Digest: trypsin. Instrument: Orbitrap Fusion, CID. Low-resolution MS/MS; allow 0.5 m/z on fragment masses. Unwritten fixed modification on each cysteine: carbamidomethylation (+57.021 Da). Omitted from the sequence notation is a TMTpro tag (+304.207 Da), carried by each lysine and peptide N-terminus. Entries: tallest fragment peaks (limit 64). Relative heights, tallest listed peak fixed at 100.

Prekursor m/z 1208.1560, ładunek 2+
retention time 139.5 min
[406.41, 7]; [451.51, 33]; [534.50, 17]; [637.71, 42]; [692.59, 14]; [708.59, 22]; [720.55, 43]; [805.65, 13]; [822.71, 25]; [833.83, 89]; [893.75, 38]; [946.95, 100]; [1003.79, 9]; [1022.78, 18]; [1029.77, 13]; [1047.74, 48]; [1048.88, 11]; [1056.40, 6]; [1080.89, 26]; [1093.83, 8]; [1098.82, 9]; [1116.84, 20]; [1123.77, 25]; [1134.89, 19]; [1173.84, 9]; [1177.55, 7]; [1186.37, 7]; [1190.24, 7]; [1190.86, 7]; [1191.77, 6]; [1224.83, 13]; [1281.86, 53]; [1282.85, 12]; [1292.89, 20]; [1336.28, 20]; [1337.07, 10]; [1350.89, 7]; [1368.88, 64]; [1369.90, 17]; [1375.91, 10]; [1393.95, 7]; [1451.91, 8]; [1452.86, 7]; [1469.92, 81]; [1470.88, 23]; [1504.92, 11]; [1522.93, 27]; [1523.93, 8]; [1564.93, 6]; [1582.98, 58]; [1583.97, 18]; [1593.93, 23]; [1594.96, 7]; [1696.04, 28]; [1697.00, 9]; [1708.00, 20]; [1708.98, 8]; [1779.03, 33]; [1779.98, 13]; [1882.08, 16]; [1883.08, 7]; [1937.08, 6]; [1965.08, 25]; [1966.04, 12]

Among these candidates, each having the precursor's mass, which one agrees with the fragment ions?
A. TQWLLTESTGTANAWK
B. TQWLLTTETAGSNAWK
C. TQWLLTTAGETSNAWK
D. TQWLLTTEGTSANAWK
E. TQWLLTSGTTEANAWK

TQWLLTSGTTEANAWK, listed as E.

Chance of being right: 0.99
Labelled peaks: {"451.51": "y1", "637.71": "y2", "708.59": "y3", "822.71": "y4", "893.75": "y5", "1022.78": "y6", "1123.77": "y7", "1224.83": "y8", "1281.86": "y9", "1368.88": "y10", "1469.92": "y11", "1582.98": "y12", "1696.04": "y13", "1882.08": "y14", "406.41": "b1", "534.50": "b2", "720.55": "b3", "833.83": "b4", "1047.74": "b6", "1134.89": "b7", "1292.89": "b9", "1393.95": "b10", "1522.93": "b11", "1593.93": "b12", "1708.00": "b13", "1779.03": "b14", "1965.08": "b15", "1350.89": "y10-H2O", "1451.91": "y11-H2O", "1564.93": "y12-H2O", "1029.77": "b6-H2O", "1116.84": "b7-H2O", "1173.84": "b8-H2O", "1375.91": "b10-H2O", "1504.92": "b11-H2O", "692.59": "a3", "1937.08": "a15", "805.65": "a4 or y4-NH3", "1048.88": "b6+i", "1282.85": "y9+i", "1369.90": "y10+i", "1470.88": "y11+i", "1523.93": "b11+i", "1583.97": "y12+i", "1594.96": "b12+i", "1697.00": "y13+i", "1708.98": "b13+i", "1779.98": "b14+i", "1883.08": "y14+i", "1966.04": "b15+i"}